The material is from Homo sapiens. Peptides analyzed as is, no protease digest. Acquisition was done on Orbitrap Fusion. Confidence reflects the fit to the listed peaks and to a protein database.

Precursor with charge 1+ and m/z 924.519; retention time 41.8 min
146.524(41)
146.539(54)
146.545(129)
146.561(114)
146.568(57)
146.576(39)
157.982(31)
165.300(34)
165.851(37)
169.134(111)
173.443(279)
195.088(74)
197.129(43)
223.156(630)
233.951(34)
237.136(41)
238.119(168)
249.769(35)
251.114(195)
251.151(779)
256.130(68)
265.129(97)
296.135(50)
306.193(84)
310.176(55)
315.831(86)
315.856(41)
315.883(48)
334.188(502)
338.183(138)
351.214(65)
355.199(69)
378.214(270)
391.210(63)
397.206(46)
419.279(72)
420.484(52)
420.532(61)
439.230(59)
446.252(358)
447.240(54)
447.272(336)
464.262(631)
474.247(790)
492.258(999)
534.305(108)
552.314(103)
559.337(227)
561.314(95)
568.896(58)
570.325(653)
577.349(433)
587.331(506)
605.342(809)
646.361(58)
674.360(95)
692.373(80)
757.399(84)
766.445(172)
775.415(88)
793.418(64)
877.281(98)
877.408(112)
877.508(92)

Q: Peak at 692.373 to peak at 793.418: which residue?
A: The observed gap, 101.045, agrees with the residue mass of threonine (T), 101.048.

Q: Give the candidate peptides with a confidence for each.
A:
1. GTPVHISTL: confident

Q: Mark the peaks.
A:
  256.13 b3
  334.19 internal-PVH
  338.18 internal-HIS
  355.20 b4
  439.23 internal-HIST
  447.27 internal-PVHI
  464.26 a5
  474.25 b5-H2O
  492.26 b5
  534.31 internal-PVHIS
  552.31 y5-H2O
  570.33 y5
  577.35 a6
  587.33 b6-H2O
  605.34 b6
  674.36 b7-H2O
  692.37 b7
  766.45 y7
  775.42 b8-H2O
  793.42 b8

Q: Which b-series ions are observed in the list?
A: b3, b4, b5, b6, b7 and b8.

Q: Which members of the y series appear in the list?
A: y5 and y7.

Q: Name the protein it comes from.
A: Glycine receptor subunit beta (GLRB, P48167), residues 390 to 398.